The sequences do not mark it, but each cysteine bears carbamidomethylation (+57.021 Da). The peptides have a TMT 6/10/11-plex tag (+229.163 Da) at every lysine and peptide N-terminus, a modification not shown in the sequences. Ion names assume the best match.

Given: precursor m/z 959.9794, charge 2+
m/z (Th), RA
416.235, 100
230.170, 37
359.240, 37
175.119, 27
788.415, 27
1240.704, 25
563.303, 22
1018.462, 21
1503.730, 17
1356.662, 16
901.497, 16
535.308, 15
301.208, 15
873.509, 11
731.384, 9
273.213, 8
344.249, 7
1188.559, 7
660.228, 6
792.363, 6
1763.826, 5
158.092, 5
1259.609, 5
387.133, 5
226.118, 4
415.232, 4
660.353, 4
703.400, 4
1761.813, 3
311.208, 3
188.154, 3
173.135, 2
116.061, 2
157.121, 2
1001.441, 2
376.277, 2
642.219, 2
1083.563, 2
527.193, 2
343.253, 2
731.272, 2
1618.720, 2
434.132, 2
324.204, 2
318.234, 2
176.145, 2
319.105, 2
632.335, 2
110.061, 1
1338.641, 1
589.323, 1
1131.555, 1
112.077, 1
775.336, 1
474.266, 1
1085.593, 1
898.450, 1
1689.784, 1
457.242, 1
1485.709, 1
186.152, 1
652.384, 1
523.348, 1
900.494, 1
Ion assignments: {"y1 +R": 175.119, "y3 +AL": 359.240, "y4 +D": 474.266, "y6 +GT": 632.335, "y7 +C": 792.363, "y9 +PE": 1018.462, "y10 +I": 1131.555, "y11 +G": 1188.559, "y12 +A": 1259.609, "y13 +P": 1356.662, "y14 +F": 1503.730, "b1 +A": 301.208, "b2 +D": 416.235, "b3 +F": 563.303, "b4 +P": 660.353, "b5 +A": 731.384, "b6 +G": 788.415, "b7 +I": 901.497, "y1-NH3": 158.092, "y4-NH3": 457.242, "y7-NH3": 775.336, "y9-NH3": 1001.441, "y13-H2O": 1338.641, "y14-H2O": 1485.709, "a1": 273.213, "a3": 535.308, "a5": 703.400, "a7": 873.509, "internal PAG": 226.118, "internal CGT": 319.105, "internal PEC": 387.133, "internal CGTD": 434.132, "internal PECGTD": 660.228, "intact tag": 230.170}
Proposed sequence: ADFPAGIPECGTDALR
Confidence: secure
Mods: only the fixed ones; Monoisotopic mass: 1917.9458 Da; Error: -0.8 ppm; Explained intensity: 83%; Cleavages seen: 12 of 15; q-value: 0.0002; Protein: Valine--tRNA ligase (VARS1, P26640); Position in protein: 908-923; Species: Homo sapiens; Observed mass: 1917.944 Da

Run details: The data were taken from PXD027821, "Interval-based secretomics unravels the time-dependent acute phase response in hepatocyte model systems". The biological material was derived from Homo sapiens. The sample: material: secretome (cell culture supernatant). The peptides come from proteins digested with trypsin. The data come from Q Exactive.